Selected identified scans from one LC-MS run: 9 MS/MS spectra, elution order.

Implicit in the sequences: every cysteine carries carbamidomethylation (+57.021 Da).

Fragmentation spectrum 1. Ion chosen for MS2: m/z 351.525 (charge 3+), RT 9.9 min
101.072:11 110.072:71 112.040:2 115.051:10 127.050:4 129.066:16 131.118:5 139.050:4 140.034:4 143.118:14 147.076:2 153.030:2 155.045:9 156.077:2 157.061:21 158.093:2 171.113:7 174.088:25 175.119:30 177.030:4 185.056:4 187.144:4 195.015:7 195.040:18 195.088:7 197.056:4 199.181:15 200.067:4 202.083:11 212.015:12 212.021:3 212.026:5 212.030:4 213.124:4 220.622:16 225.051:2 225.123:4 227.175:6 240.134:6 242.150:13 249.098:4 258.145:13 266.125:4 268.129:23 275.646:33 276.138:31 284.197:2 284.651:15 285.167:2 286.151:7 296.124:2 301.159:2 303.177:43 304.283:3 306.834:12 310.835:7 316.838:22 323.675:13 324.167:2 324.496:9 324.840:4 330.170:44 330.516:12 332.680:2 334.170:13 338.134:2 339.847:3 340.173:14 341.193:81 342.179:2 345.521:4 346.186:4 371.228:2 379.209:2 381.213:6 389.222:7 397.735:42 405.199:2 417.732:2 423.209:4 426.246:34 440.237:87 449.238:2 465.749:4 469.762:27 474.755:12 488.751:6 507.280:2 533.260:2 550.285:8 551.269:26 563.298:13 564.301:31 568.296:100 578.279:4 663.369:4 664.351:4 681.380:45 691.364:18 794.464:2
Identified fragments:
- Q immonium, 101.072
- H immonium, 110.072
- int(GL-CO), 143.118
- y1-NH3, 158.093
- int(GL), 171.113
- a2, 174.088
- y1, 175.119
- b2-NH3, 185.056
- int(LI-CO), 199.181
- b2, 202.083
- y3^2+, 220.622
- int(LI), 227.175
- int(SGL-H2O), 240.134
- int(IQ), 242.150
- int(SGL), 258.145
- int(QH), 266.125
- y4-NH3^2+, 276.138
- int(GLI), 284.197
- y4^2+, 284.651
- y2-H2O, 285.167
- y2-NH3, 286.151
- y2, 303.177
- y5-NH3^2+, 332.680
- y5^2+, 341.193
- precursor-H2O^3+, 345.521
- int(SGLI), 371.228
- int(IQH), 379.209
- y6-NH3^2+, 389.222
- y6^2+, 397.735
- y7-NH3^2+, 417.732
- y3-NH3, 423.209
- y7^2+, 426.246
- y3, 440.237
- y8^2+, 469.762
- y4-H2O, 550.285
- y4-NH3, 551.269
- y4, 568.296
- y5-NH3, 664.351
- y5, 681.380
- y6, 794.464
Peptide: NSGLIQHQR, high
Formula: C43H73N17O14 | Protein: Zinc finger protein 189 (ZNF189, O75820) | Measured neutral mass: 1051.553 Da

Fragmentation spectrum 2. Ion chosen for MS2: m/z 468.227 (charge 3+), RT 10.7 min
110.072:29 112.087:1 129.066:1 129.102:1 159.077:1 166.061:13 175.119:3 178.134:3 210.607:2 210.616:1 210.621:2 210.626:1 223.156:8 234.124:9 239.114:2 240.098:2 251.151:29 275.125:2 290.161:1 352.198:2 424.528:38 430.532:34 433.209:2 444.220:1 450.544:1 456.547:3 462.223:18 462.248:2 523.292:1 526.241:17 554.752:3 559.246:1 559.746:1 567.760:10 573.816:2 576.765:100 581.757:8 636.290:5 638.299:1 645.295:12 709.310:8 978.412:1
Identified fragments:
- H immonium, 110.072
- R-NH3 immonium, 112.087
- int(TG), 159.077
- y1, 175.119
- a2, 223.156
- int(HT), 239.114
- b2, 251.151
- b3, 352.198
- y10^3+, 430.532
- y6^2+, 433.209
- int(TGER), 444.220
- precursor-H2O^3+, 462.223
- y8^2+, 526.241
- y9-H2O^2+, 567.760
- y9^2+, 576.765
- y10-H2O^2+, 636.290
- y10^2+, 645.295
- y5, 709.310
Peptide: LHTGERPYNCR, high
Formula: C58H91N21O18S | Measured neutral mass: 1401.659 Da

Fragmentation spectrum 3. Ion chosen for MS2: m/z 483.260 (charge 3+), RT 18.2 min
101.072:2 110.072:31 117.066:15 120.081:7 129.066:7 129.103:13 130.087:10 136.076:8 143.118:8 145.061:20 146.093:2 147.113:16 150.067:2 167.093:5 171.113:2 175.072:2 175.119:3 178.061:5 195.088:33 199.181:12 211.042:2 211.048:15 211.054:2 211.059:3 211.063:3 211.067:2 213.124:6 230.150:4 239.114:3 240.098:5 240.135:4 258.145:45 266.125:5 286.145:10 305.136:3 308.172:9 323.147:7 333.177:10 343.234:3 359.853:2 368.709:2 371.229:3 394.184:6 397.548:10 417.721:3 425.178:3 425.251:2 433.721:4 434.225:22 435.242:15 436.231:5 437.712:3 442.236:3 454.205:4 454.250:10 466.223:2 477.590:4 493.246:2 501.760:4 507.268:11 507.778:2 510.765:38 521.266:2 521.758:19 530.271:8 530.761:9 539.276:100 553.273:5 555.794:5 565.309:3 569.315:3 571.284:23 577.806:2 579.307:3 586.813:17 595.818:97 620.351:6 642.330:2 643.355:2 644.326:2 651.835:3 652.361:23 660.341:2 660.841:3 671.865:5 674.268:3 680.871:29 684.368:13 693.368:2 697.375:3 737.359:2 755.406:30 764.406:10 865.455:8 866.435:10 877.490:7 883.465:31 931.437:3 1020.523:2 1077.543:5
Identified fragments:
- Q immonium, 101.072
- H immonium, 110.072
- a2, 117.066
- y1-H2O, 129.103
- y1-NH3, 130.087
- int(GL-CO), 143.118
- b2, 145.061
- y1, 147.113
- y3^2+, 167.093
- int(GL), 171.113
- int(GH), 195.088
- a3, 230.150
- int(HT), 239.114
- b3-H2O, 240.135
- b3, 258.145
- int(HQ), 266.125
- y5^2+, 286.145
- int(IGH), 308.172
- int(GHQ), 323.147
- y3, 333.177
- a4, 343.234
- b4, 371.229
- int(GHQA), 394.184
- y11^3+, 397.548
- int(HTGE), 425.178
- y8-NH3^2+, 433.721
- y4, 434.225
- y12^3+, 435.242
- int(IGHQ), 436.231
- y8^2+, 442.236
- y13^3+, 454.250
- y9-H2O^2+, 501.760
- b10^2+, 507.778
- y9^2+, 510.765
- y10-H2O^2+, 530.271
- y10-NH3^2+, 530.761
- y10^2+, 539.276
- y5-H2O, 553.273
- b6, 565.309
- y5, 571.284
- b12-H2O^2+, 577.806
- b12^2+, 586.813
- y11^2+, 595.818
- b13-H2O^2+, 642.330
- y12-H2O^2+, 643.355
- y12^2+, 652.361
- y13-H2O^2+, 671.865
- y13^2+, 680.871
- y6, 684.368
- b7, 693.368
- y7, 755.406
- b8, 764.406
- y8-H2O, 865.455
- y8-NH3, 866.435
- b9, 877.490
- y8, 883.465
- y9, 1020.523
- y10, 1077.543
Peptide: SGLIGHQAIHTGEK, high
Formula: C62H102N20O20 | Protein: Zinc finger protein 850 (ZNF850, A8MQ14) | Measured neutral mass: 1446.758 Da

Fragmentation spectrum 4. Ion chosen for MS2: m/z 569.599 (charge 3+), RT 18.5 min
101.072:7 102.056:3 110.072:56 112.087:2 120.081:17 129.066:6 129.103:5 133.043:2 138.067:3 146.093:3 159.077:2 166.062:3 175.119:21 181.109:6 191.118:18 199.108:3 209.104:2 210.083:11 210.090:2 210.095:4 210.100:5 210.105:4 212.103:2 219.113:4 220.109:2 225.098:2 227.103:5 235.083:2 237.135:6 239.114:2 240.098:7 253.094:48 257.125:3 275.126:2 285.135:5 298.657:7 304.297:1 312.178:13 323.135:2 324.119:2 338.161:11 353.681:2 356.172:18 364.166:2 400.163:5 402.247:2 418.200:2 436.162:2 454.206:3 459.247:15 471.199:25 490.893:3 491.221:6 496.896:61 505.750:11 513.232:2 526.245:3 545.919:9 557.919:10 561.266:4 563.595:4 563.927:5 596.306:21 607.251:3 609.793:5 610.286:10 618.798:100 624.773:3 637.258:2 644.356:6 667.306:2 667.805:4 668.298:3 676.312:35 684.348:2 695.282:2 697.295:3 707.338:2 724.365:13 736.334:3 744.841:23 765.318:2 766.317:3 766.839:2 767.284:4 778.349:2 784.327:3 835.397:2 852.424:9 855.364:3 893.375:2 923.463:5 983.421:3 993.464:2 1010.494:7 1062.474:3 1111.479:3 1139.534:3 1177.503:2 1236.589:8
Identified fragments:
- Q immonium, 101.072
- E immonium, 102.056
- H immonium, 110.072
- R-NH3 immonium, 112.087
- F immonium, 120.081
- int(SA), 159.077
- y1, 175.119
- a2, 191.118
- int(PE-CO), 199.108
- b2, 219.113
- int(HD-CO), 225.098
- int(PE), 227.103
- int(HD), 253.094
- int(QQ), 257.125
- int(FH), 285.135
- y4^2+, 298.657
- y2, 312.178
- b3-H2O, 338.161
- b3, 356.172
- int(FHD), 400.163
- y6-NH3^2+, 418.200
- y3, 459.247
- b4, 471.199
- y12^3+, 496.896
- y8^2+, 505.750
- int(PESAQ), 513.232
- y13^3+, 545.919
- y9-H2O^2+, 561.266
- precursor-H2O^3+, 563.595
- precursor-NH3^3+, 563.927
- y4, 596.306
- y10-H2O^2+, 609.793
- y10-NH3^2+, 610.286
- y10^2+, 618.798
- b11^2+, 624.773
- y11-H2O^2+, 667.306
- y11-NH3^2+, 667.805
- y11^2+, 676.312
- b6, 697.295
- y5-NH3, 707.338
- y5, 724.365
- y12-NH3^2+, 736.334
- y12^2+, 744.841
- b7-H2O, 766.317
- b13^2+, 766.839
- b7, 784.327
- y6-NH3, 835.397
- y6, 852.424
- b8, 855.364
- y7, 923.463
- b9, 983.421
- y8-NH3, 993.464
- y8, 1010.494
- b10, 1111.479
- y9, 1139.534
- y10, 1236.589
Peptide: AFHDPESAQQHFHR, high
Formula: C75H103N25O22 | Protein: E3 SUMO-protein ligase ZNF451 (ZNF451, Q9Y4E5) | Measured neutral mass: 1705.775 Da

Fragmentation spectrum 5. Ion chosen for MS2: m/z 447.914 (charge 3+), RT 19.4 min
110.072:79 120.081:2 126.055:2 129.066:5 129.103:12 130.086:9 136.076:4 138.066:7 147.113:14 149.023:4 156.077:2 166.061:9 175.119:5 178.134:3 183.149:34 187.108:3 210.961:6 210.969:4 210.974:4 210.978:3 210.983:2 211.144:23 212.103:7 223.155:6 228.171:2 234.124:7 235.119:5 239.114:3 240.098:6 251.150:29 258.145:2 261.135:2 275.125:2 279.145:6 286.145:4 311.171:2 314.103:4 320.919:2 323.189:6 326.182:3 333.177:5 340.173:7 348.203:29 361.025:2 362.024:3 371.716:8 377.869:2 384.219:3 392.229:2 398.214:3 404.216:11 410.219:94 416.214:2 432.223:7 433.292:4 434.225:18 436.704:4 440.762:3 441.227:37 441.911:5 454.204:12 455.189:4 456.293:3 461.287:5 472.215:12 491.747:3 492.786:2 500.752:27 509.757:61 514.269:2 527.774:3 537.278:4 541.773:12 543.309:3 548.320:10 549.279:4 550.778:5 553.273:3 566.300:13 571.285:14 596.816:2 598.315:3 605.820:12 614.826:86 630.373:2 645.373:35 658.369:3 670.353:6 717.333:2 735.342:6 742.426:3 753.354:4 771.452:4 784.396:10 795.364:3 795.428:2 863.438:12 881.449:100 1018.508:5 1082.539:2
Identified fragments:
- H immonium, 110.072
- y1-H2O, 129.103
- y1-NH3, 130.086
- y1, 147.113
- a2, 183.149
- b2, 211.144
- int(PN), 212.103
- int(LH-CO), 223.155
- int(HP), 235.119
- int(HT), 239.114
- int(LH), 251.150
- y2-H2O, 258.145
- y5^2+, 286.145
- int(PNV), 311.171
- y3, 333.177
- y9^3+, 340.173
- int(PLH), 348.203
- y10^3+, 377.869
- y11^3+, 410.219
- y4-H2O, 416.214
- y8-H2O^2+, 432.223
- a4, 433.292
- y4, 434.225
- y8^2+, 441.227
- precursor-H2O^3+, 441.911
- b4, 461.287
- y9-H2O^2+, 500.752
- y9^2+, 509.757
- int(PNVHT), 549.279
- y5-H2O, 553.273
- y10^2+, 566.300
- y5, 571.285
- b11^2+, 598.315
- y11-H2O^2+, 605.820
- y11^2+, 614.826
- int(PLHPNV), 658.369
- y6, 670.353
- b7, 771.452
- y7, 784.396
- y8-H2O, 863.438
- y8, 881.449
- y9, 1018.508
Peptide: LPLHPNVHTGEK, high
Formula: C60H96N18O17 | Protein: Zinc finger protein 227 (ZNF227, Q86WZ6) | Measured neutral mass: 1340.720 Da

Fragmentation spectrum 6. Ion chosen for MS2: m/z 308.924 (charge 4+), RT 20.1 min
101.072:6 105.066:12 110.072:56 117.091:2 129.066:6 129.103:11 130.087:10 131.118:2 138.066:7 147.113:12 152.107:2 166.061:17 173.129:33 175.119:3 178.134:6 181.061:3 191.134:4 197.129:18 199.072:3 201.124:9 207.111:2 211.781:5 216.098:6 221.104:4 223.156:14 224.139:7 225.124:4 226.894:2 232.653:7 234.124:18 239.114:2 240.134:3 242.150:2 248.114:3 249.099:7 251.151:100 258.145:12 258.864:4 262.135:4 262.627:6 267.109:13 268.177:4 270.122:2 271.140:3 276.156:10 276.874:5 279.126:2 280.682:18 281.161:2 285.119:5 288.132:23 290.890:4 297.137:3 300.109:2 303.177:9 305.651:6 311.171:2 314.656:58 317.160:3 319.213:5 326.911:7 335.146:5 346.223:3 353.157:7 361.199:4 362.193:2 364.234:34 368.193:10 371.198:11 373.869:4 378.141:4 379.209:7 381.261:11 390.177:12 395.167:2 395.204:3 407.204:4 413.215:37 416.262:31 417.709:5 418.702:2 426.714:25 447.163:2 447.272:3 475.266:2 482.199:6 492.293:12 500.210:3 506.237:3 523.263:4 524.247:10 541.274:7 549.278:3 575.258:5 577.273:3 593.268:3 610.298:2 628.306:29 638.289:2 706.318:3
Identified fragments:
- Q immonium, 101.072
- H immonium, 110.072
- y1-H2O, 129.103
- y1-NH3, 130.087
- y1, 147.113
- int(LS-CO), 173.129
- int(LS), 201.124
- y3^2+, 207.111
- int(SQ), 216.098
- a2, 223.156
- int(HE-CO), 239.114
- int(LQ), 242.150
- int(HE-H2O), 249.099
- b2, 251.151
- y2-H2O, 258.145
- y4-H2O^2+, 262.135
- y4-NH3^2+, 262.627
- int(HE), 267.109
- y4^2+, 271.140
- y2, 276.156
- y5-H2O^2+, 305.651
- y5^2+, 314.656
- int(SQH-H2O), 335.146
- b3-H2O, 346.223
- int(SQH), 353.157
- y6-H2O^2+, 362.193
- b3, 364.234
- y6^2+, 371.198
- y9^3+, 373.869
- int(HLQ), 379.209
- int(QHE), 395.167
- y3-H2O, 395.204
- y3, 413.215
- y7-NH3^2+, 426.714
- b4-NH3, 475.266
- int(SQHE), 482.199
- b4, 492.293
- y4-H2O, 523.263
- y4-NH3, 524.247
- y4, 541.274
- y5-H2O, 610.298
- y5, 628.306
Peptide: LHLQLSQHEK, high
Formula: C54H89N17O16 | Protein: Zinc finger protein 780B (ZNF780B, Q9Y6R6) | Measured neutral mass: 1231.667 Da

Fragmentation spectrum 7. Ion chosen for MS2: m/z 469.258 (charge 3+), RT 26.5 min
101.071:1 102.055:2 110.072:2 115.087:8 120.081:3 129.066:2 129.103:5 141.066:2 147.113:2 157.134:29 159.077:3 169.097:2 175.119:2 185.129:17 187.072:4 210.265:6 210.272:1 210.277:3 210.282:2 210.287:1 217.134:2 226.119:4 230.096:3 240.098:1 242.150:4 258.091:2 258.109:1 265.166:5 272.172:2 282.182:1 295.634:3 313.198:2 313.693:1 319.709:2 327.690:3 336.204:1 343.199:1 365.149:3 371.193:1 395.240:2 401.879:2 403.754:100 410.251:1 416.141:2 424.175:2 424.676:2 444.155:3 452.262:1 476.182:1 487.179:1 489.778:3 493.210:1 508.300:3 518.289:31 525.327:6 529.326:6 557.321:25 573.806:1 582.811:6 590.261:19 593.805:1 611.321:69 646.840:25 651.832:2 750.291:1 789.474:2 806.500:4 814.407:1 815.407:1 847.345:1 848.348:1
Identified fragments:
- int(AG-CO), 101.071
- E immonium, 102.055
- int(AG), 129.066
- a2, 157.134
- int(GE-CO), 159.077
- int(PA), 169.097
- y1, 175.119
- b2, 185.129
- int(GE), 187.072
- int(AGE-H2O), 240.098
- b3, 242.150
- int(AGE), 258.109
- y2, 272.172
- int(PAL), 282.182
- y5^2+, 319.709
- a4, 343.199
- b4, 371.193
- y7-NH3^2+, 395.240
- y7^2+, 403.754
- y8-H2O^2+, 452.262
- y9^2+, 489.778
- y4-NH3, 508.300
- y10^2+, 518.289
- y4, 525.327
- y11-H2O^2+, 573.806
- y11^2+, 582.811
- y12^2+, 611.321
- y13^2+, 646.840
- y7-NH3, 789.474
- y7, 806.500
Peptide: LAGEGGDPALPRPR, high
Formula: C60H100N20O19 | Protein: Myocyte-specific enhancer factor 2B (MEF2B, Q02080) | Measured neutral mass: 1404.752 Da

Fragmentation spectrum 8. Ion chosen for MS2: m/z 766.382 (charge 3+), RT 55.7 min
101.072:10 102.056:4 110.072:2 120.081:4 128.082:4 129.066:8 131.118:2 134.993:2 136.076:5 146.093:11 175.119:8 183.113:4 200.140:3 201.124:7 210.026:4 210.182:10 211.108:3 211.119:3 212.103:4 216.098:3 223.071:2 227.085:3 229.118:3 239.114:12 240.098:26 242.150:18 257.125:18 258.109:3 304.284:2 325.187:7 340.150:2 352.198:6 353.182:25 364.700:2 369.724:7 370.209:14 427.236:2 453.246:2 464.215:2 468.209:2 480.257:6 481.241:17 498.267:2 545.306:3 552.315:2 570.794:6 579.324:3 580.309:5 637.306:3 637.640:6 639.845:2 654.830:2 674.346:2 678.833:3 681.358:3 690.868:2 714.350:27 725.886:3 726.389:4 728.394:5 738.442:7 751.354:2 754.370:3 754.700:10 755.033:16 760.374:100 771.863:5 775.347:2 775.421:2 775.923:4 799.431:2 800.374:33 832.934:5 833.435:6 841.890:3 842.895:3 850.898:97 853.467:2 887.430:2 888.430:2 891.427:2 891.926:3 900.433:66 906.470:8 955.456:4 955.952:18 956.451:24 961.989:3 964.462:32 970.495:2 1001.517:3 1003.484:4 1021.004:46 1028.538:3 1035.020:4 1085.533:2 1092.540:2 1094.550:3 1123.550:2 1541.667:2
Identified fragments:
- a1, 101.072
- E immonium, 102.056
- F immonium, 120.081
- y1, 175.119
- int(VT-H2O), 183.113
- int(VT), 201.124
- int(DI), 229.118
- b2-H2O, 239.114
- b2-NH3, 240.098
- int(QL), 242.150
- b2, 257.125
- b3-H2O, 352.198
- b3-NH3, 353.182
- y5^2+, 369.724
- b3, 370.209
- y6^2+, 427.236
- b4-H2O, 480.257
- b4-NH3, 481.241
- b4, 498.267
- y9^2+, 570.794
- b5-H2O, 579.324
- b5-NH3, 580.309
- y11^2+, 678.833
- b6-NH3, 681.358
- y12^2+, 714.350
- y5, 738.442
- precursor-H2O^3+, 760.374
- y13^2+, 771.863
- y14^2+, 800.374
- y15-H2O^2+, 841.890
- y15^2+, 850.898
- y6, 853.467
- y16-H2O^2+, 891.427
- y16-NH3^2+, 891.926
- y16^2+, 900.433
- y17-H2O^2+, 955.456
- y17-NH3^2+, 955.952
- y17-NH3^2+ M+1, 956.451
- y17^2+, 964.462
- y18^2+, 1021.004
- y9-NH3, 1123.550
- b15-H2O, 1541.667
Peptide: QQLQVTGDASESAEDIFFRR, high
Formula: C98H153N29O35 | Protein: Splicing factor Cactin (CACTIN, Q8WUQ7) | Measured neutral mass: 2296.124 Da

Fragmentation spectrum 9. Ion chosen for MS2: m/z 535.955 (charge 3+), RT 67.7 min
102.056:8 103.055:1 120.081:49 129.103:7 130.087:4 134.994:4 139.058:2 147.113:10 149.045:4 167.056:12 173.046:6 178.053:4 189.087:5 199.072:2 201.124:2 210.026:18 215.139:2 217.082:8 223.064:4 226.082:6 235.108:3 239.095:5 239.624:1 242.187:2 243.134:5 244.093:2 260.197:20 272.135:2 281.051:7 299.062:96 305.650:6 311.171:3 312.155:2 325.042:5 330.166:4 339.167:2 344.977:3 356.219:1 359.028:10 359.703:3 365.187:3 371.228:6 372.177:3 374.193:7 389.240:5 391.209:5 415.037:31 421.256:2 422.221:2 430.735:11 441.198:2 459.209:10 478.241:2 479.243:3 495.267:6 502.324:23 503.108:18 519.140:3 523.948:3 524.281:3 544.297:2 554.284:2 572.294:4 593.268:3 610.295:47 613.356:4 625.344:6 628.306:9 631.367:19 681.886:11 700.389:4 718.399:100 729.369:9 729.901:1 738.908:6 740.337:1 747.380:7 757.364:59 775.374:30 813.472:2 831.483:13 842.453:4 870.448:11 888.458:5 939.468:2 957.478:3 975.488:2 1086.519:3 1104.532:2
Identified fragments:
- a1, 102.056
- F immonium, 120.081
- y1-H2O, 129.103
- y1-NH3, 130.087
- y1, 147.113
- int(SE-CO), 189.087
- int(SE-H2O), 199.072
- int(LS), 201.124
- int(EL-CO), 215.139
- int(SE), 217.082
- b2-H2O, 226.082
- y2-H2O, 242.187
- int(EL), 243.134
- b2, 244.093
- y2, 260.197
- int(RD), 272.135
- b5-H2O^2+, 305.650
- int(LSE-H2O), 312.155
- int(LSE), 330.166
- b3-H2O, 339.167
- int(LEL), 356.219
- y6^2+, 359.703
- y3-H2O, 371.228
- int(ELE), 372.177
- y3, 389.240
- int(SELE), 459.209
- b8-H2O^2+, 479.243
- b4-H2O, 495.267
- y4, 502.324
- b5-H2O, 610.295
- y5-H2O, 613.356
- y10^2+, 625.344
- b5, 628.306
- y5, 631.367
- y11^2+, 681.886
- y6-H2O, 700.389
- y6, 718.399
- y12-H2O^2+, 729.901
- y12^2+, 738.908
- a6, 747.380
- b6-H2O, 757.364
- b6, 775.374
- y7-H2O, 813.472
- y7, 831.483
- b7-H2O, 870.448
- b7, 888.458
- b8-H2O, 957.478
- b8, 975.488
- b9-H2O, 1086.519
- b9, 1104.532
Peptide: ENIRDFLSELELK, high
Formula: C71H116N18O24 | Protein: Protein FAM83G (FAM83G, A6ND36) | Measured neutral mass: 1604.843 Da

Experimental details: The sample was taken from Homo sapiens. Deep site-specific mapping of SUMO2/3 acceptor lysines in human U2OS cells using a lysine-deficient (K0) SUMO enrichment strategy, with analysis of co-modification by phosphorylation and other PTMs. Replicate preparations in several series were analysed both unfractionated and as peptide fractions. Sample details: strain: U2OS; material: cells; method: Q Exactive HF; fraction: F3. Digest: trypsin. Which fragmentation method? HCD.